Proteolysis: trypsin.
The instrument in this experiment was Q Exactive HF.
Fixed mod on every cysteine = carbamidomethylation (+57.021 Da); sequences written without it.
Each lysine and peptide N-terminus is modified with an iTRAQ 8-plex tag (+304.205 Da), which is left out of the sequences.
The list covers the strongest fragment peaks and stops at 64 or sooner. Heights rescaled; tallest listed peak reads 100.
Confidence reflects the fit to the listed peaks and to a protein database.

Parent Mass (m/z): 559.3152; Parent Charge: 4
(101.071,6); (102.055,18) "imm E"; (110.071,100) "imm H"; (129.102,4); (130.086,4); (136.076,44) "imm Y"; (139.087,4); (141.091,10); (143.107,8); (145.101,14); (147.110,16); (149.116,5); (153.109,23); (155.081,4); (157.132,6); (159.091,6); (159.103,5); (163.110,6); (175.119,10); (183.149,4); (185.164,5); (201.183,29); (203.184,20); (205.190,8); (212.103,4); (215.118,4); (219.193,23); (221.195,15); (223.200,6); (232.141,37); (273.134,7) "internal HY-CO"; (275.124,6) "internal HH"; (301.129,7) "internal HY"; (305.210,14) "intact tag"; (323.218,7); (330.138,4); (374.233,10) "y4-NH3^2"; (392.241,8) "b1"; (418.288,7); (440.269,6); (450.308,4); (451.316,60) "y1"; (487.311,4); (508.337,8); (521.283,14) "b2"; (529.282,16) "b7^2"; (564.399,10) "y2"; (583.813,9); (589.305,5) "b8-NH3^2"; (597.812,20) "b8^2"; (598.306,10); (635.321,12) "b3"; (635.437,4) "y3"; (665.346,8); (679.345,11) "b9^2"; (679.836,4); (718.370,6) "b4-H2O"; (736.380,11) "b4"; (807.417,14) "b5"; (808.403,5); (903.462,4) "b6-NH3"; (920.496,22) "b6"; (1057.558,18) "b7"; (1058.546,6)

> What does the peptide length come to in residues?
The peptide has 14 residues.

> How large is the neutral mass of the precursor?
By the relation M = (m/z − 1.00728) × 4, M is 2233.232 Da.

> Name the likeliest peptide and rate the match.
SENTAIHHYLEALK (firm)

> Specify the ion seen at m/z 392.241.
m/z 392.241 is identified as b1, representing the first residue (S), charge 1+.

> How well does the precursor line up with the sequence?
The error is 0.0 ppm, given a calculated m/z of 559.3152.

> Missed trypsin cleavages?
No, none.